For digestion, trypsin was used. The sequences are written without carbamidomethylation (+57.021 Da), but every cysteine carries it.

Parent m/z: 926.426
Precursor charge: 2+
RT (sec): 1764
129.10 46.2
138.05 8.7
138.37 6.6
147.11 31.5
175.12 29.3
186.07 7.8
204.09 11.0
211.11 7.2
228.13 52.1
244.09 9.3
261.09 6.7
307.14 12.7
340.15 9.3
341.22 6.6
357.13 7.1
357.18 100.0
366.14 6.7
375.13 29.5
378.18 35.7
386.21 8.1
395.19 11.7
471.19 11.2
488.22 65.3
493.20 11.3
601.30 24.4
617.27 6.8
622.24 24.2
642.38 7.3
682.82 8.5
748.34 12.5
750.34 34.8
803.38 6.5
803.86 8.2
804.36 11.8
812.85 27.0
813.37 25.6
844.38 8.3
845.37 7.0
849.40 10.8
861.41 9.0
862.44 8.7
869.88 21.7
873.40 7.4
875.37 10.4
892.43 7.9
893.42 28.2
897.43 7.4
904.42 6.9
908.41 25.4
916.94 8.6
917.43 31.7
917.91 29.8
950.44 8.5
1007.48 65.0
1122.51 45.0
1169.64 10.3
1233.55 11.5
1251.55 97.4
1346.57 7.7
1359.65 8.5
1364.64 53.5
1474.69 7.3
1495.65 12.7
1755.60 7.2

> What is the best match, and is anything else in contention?
LNEMIEDGTVKEDACK
ID confidence: confident

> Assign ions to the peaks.
m/z 357.18: b3
m/z 1251.55: y11
m/z 488.22: b4
m/z 1007.48: y9
m/z 1364.64: y12
m/z 228.13: b2
m/z 129.10: y1-H2O
m/z 1122.51: y10
m/z 378.18: y3
m/z 750.34: y6
m/z 917.43: precursor-H2O++
m/z 147.11: y1
m/z 917.91: precursor-NH3++
m/z 375.13: internal-NEM
m/z 601.30: b5
m/z 622.24: y5
m/z 869.88: y15++
m/z 307.14: y2
m/z 748.34: y13++
m/z 804.36: y14-H2O++ M+1
m/z 1233.55: y11-H2O
m/z 493.20: y4
m/z 471.19: b4-NH3
m/z 244.09: internal-NE
m/z 340.15: b3-NH3
m/z 682.82: y12++
m/z 1359.65: b12
m/z 844.38: b15-H2O++
m/z 803.86: y14-H2O++
m/z 1474.69: b13
m/z 211.11: b2-NH3
m/z 845.37: b7
m/z 617.27: y11-H2O++
m/z 261.09: internal-EM

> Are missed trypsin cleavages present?
The enzyme failed to cut after K11, giving a count of 1.

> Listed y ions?
y1, y2, y3, y4, y5, y6, y9, y10, y11, y12, y13 and y15.

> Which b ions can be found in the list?
b2, b3, b4, b5, b7, b12 and b13.